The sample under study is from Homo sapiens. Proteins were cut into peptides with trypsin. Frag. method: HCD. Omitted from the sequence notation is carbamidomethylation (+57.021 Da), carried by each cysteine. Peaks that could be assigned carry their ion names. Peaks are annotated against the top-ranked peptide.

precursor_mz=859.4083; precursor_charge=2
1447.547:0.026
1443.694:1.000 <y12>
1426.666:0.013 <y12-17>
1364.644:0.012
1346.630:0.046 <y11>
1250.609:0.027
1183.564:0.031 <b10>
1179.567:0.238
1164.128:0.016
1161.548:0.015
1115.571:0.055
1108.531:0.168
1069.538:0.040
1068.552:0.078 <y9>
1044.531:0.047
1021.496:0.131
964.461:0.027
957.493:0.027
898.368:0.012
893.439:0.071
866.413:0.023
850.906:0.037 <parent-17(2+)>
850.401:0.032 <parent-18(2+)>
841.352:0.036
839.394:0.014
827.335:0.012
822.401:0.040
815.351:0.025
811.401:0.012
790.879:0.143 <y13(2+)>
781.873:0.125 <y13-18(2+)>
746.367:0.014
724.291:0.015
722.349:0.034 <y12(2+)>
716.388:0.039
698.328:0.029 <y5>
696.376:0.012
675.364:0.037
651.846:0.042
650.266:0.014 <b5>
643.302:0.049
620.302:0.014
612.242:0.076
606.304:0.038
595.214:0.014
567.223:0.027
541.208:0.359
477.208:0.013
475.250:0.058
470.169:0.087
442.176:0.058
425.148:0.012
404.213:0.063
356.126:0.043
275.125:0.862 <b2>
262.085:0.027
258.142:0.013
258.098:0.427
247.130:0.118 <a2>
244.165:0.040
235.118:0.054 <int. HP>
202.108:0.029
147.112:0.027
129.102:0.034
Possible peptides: {"HHPYDSGIIYCLSR": 0.99}
Modifications: only the fixed ones
Chemical formula: C76H112N22O22S
Theoretical neutral mass: 1716.8042 Da
Precursor error: -1.3 ppm
Order taken from the database: Y4-D5, S6-I9, C11-R14